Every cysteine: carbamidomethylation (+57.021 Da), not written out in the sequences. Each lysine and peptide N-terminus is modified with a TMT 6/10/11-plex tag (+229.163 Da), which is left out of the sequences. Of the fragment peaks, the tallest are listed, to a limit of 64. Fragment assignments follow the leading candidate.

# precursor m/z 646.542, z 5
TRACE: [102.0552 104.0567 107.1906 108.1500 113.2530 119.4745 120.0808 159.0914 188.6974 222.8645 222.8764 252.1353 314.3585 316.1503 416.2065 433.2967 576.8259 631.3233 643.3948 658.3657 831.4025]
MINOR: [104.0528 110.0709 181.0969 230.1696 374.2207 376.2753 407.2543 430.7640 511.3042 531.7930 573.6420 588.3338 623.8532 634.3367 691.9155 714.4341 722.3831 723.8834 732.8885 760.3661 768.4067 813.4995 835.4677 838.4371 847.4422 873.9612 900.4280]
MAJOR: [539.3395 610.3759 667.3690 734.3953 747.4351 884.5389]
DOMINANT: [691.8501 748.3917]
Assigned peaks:
376.28: y1 +K
539.34: y2 +Y
610.38: y3 +A
747.44: y4 +H
374.22: y4^2
430.76: y5^2 +L
531.79: y7^2 +SD
588.33: y8^2 +L
623.85: y9^2 +A
667.37: y10^2 +S
732.89: y11^2 +M
768.41: y12^2 +A
643.39: b4
714.43: b5 +A
813.50: b6 +V
884.54: b7 +A
511.30: b8^2 +H
576.83: b9^2 +M
634.34: b10^2 +D
691.85: b11^2 +D
748.39: b12^2 +L
847.44: b14^2 +PT
658.37: y10-H2O^2
723.88: y11-H2O^2
838.44: b14-H2O^2
873.96: b15-H2O^2
316.15: LSD internal
104.05: M immonium
110.07: H immonium
230.17: cleaved tag
First choice: ALTQAVAHMDDLPTAMSALSDLHAYK - 99%
PTMs: only the fixed ones
Intensity explained: 80%
Cleavage: one end was not made by the enzyme

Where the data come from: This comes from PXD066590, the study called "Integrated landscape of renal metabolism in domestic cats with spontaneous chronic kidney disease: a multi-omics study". Sample species: Felis catus. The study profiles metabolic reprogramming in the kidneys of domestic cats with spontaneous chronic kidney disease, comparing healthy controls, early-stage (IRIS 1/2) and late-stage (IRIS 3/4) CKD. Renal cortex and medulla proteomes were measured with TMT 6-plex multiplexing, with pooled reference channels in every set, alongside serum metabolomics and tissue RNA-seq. Sample conditions: material: kidney medulla. The peptides come from proteins digested with trypsin. Spectrometer: Orbitrap Fusion Lumos.